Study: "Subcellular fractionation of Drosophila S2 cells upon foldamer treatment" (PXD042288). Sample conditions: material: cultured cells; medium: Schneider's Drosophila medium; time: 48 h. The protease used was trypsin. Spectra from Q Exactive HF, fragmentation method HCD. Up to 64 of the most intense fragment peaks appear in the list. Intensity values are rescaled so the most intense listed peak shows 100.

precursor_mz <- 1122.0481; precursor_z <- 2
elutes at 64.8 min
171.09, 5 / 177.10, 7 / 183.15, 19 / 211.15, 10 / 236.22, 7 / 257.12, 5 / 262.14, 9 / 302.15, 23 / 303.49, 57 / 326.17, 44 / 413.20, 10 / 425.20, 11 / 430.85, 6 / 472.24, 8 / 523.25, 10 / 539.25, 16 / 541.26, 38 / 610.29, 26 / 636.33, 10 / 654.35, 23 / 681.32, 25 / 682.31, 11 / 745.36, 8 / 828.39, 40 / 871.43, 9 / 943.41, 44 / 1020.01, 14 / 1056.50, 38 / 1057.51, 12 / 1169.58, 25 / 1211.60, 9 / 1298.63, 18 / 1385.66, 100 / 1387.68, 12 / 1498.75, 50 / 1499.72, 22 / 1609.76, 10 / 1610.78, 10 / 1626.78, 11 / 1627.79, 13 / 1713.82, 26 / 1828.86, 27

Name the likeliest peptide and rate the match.
* GFPLDSQISELLDFAANYDK, 0.99

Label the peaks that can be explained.
a2 177.10; int PL-CO 183.15; int PL 211.15; y2 262.14; b3 302.15; int PLD 326.17; int PLDS 413.20; y3 425.20; y4 539.25; int PLDSQ 541.26; y5 610.29; int PLDSQI 654.35; y6 681.32; y7 828.39; y8 943.41; y18^2 1020.01; y9 1056.50; y10 1169.58; y11 1298.63; y12 1385.66; y13 1498.75; y14-NH3 1609.76; y15 1713.82; y16 1828.86

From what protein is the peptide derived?
La protein homolog (La, P40796), residues 155 to 174.

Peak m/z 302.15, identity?
The identity of the m/z 302.15 peak is b3: the first 3 residues (GFP), charge 1+.

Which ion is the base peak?
What appears at m/z 1385.66 is y12, namely the last 12 residues (SELLDFAANYDK), charge 1+.